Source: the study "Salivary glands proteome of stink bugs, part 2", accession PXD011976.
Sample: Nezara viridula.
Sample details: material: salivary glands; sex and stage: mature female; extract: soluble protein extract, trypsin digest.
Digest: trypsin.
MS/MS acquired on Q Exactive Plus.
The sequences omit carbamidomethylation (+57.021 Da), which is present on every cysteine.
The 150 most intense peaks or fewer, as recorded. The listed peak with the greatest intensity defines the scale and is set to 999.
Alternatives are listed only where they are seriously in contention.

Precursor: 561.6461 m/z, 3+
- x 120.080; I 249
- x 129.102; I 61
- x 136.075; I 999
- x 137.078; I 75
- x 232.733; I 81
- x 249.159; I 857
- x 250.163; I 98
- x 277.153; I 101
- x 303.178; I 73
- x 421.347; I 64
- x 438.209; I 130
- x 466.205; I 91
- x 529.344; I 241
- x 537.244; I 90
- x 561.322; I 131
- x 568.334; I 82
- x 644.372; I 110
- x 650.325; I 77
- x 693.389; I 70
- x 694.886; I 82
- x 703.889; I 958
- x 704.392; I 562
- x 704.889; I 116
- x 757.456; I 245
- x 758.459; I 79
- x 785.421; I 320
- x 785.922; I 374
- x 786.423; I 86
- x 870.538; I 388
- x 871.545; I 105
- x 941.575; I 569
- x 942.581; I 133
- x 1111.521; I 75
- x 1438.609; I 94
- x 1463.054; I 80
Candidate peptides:
1. LYGVDGHALIDLLQR, 99%
Modified residues: none
Molecular formula: C76H123N21O22
Precursor mass error: +0.8 ppm
Explained intensity: 84%
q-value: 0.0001
Protein: Nicotinate phosphoribosyltransferase (NEZAVI_LOCUS9186, A0A9P0HD69)
Matched peaks:
imm Y 136.08
y13 2+ 703.89
a2 249.16
y8 941.58
y13 2+ iso1 704.39
y7 870.54
y14 2+ iso1 785.92
y14 2+ 785.42
y6 757.46
y4 529.34
y8 iso1 942.58
y13 2+ iso2 704.89
y5 644.37
y7 iso1 871.55
b2 277.15
a2 iso1 250.16
y14 2+ iso2 786.42
y10 2+ 568.33
y13-H2O 2+ 694.89
y6 iso1 758.46
imm Y iso1 137.08
y2 303.18